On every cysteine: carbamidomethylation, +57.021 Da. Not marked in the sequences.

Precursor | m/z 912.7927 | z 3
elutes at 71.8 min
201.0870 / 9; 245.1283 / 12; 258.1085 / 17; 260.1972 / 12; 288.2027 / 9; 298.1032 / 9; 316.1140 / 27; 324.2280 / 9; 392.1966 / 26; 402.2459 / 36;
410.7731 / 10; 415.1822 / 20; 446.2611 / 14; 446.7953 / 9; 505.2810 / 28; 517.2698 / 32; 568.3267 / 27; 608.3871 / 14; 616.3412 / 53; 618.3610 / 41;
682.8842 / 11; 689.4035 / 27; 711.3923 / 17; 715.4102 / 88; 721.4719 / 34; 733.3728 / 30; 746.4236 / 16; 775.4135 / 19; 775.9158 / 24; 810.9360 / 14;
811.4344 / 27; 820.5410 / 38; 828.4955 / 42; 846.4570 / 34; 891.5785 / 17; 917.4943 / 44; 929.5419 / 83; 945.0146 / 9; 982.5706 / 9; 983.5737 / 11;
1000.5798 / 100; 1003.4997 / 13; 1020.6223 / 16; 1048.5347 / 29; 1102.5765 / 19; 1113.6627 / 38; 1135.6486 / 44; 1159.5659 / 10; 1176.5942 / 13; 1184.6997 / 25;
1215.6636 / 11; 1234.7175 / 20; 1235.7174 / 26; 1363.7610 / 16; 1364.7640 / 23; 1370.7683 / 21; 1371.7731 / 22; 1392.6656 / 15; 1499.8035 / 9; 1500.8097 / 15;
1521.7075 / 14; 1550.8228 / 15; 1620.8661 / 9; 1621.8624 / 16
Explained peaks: 260.1972 y2, 446.2611 y4, 733.3728 y7, 846.4570 y8, 917.4943 y9, 1048.5347 y10, 1176.5942 y11, 1392.6656 y13, 1521.7075 y14, 245.1283 b2, 392.1966 b3, 505.2810 b4, 618.3610 b5, 689.4035 b6, 746.4236 b7, 1003.4997 b9, 1102.5765 b10, 1215.6636 b11, 1159.5659 y11-NH3, 258.1085 int. AGE
Candidates:
1) PFFLIAGPCVIESEQMALDTAGELK (99%)
Mods: only the fixed ones | Calculated monoisotopic mass: 2735.3550 Da | Precursor mass error: +0.5 ppm | Bonds covered: 17 of 24 | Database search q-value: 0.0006 | Order taken from the database: P1-F2, P8-C9, S13-E14, D19-A21, G22-E23, L24-K25

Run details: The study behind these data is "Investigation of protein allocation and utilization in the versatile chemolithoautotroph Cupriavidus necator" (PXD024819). Material from Cupriavidus necator H16 was analysed. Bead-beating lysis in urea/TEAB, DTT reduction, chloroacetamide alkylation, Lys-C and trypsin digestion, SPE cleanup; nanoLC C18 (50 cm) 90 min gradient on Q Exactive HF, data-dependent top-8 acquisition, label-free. Sample conditions: strain: H16 (DSM 428); genome: GCA_000009285.2; material: whole cells; setting: chemostat steady state; medium: minimal medium, ammonium limitation (fructose carbon source); dilution rate: 0.25 per hour. Digested with trypsin. Note that the data were acquired on Q Exactive HF with HCD fragmentation.